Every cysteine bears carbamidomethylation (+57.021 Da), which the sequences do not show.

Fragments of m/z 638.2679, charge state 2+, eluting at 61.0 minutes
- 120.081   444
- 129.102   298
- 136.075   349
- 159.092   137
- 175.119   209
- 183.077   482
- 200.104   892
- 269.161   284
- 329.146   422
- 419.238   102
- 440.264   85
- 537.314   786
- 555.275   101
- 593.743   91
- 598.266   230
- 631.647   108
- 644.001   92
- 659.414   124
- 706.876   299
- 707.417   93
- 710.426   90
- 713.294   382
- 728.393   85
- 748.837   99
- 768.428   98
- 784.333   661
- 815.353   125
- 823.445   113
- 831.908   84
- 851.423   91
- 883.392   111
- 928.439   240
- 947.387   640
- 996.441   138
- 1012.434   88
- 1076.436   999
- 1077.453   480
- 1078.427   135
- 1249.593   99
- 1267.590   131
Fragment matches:
175.119: y1
598.266: y4
713.294: y5
784.333: y6
947.387: y7
1076.436: y8
200.104: b2
329.146: b3
883.392: y7-CH4SO
1012.434: y8-CH4SO
593.743: y9-H2O^2
183.077: b2-NH3
120.081: imm(F)
136.075: imm(Y)
Possible sequences:
* AQEYADFM[+15.9949]ER	confident
Mods: oxidation on M8 | Formula: C54H78N14O20S | Precursor mass error: -2.0 ppm | Share of listed intensity explained: 57% | Cleavages seen: 6 of 9 | Measured neutral mass: 1274.521 Da | Order taken from the database: A1-Q2, F7-E9

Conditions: Sample: Homo sapiens. Cleaved with trypsin. The method of fragmentation was HCD.